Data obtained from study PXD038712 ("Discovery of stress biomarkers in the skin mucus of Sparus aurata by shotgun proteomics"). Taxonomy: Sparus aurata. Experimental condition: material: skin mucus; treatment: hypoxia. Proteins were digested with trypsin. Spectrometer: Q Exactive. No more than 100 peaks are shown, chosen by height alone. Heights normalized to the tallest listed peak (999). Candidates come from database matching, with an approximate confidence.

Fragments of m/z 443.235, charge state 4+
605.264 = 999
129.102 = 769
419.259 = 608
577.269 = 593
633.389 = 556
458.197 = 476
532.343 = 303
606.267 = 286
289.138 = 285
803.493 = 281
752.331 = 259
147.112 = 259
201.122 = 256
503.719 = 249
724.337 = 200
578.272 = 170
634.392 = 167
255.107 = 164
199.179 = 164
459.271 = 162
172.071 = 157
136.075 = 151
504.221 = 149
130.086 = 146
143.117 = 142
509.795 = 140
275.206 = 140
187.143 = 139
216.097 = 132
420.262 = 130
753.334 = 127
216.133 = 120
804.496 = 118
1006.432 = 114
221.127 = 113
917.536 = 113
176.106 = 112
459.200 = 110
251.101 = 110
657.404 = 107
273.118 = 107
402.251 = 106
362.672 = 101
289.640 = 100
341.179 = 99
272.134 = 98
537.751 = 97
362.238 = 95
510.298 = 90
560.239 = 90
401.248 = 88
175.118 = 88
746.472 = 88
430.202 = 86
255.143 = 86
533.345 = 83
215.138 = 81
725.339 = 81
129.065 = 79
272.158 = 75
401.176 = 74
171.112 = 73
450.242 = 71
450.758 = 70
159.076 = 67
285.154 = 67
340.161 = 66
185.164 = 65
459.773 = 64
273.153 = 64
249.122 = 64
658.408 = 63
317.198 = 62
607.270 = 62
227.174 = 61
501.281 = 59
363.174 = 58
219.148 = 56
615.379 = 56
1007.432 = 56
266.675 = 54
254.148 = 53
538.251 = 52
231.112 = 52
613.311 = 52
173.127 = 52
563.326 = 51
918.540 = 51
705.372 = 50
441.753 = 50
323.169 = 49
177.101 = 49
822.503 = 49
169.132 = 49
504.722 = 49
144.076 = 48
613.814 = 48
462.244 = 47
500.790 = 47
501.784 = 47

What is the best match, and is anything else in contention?
- DREGFFTNGLTLGSKK [secure, 99%]

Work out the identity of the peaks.
m/z 147.112: y1
m/z 275.206: y2
m/z 362.238: y3
m/z 419.259: y4
m/z 532.343: y5
m/z 266.675: y5++
m/z 633.389: y6
m/z 317.198: y6++
m/z 746.472: y7
m/z 803.493: y8
m/z 402.251: y8++
m/z 917.536: y9
m/z 459.271: y9++
m/z 509.795: y10++
m/z 272.134: b2
m/z 401.176: b3
m/z 458.197: b4
m/z 605.264: b5
m/z 752.331: b6
m/z 129.102: y1-H2O
m/z 130.086: y1-NH3
m/z 401.248: y4-H2O
m/z 615.379: y6-H2O
m/z 450.758: y9-NH3++
m/z 500.790: y10-H2O++
m/z 501.281: y10-NH3++
m/z 255.107: b2-NH3
m/z 1006.432: b9-H2O
m/z 503.719: b9-H2O++
m/z 430.202: a4
m/z 577.269: a5
m/z 724.337: a6
m/z 143.117: GL-CO internal
m/z 144.076: NG-CO internal
m/z 171.112: GL internal
m/z 172.071: NG internal
m/z 187.143: LT-CO internal
m/z 215.138: LT internal
m/z 216.097: TN internal
m/z 216.133: SK internal
m/z 221.127: FT-CO internal
m/z 231.112: FT-H2O internal
m/z 249.122: FT internal
m/z 254.148: GLT-H2O internal
m/z 255.143: GSK-H2O internal
m/z 272.158: GLT internal
m/z 273.118: TNG internal
m/z 273.153: GSK internal
m/z 285.154: NGL internal
m/z 420.262: y4 13C
m/z 459.200: b4 13C
m/z 459.773: y9++ 13C
m/z 501.784: y10-NH3++ 13C
m/z 504.221: b9-H2O++ 13C
m/z 504.722: b9-H2O++ 13C2
m/z 510.298: y10++ 13C
m/z 533.345: y5 13C
m/z 578.272: a5 13C
m/z 606.267: b5 13C
m/z 607.270: b5 13C2
m/z 634.392: y6 13C
m/z 725.339: a6 13C
m/z 753.334: b6 13C
m/z 804.496: y8 13C
m/z 918.540: y9 13C
m/z 1007.432: b9-H2O 13C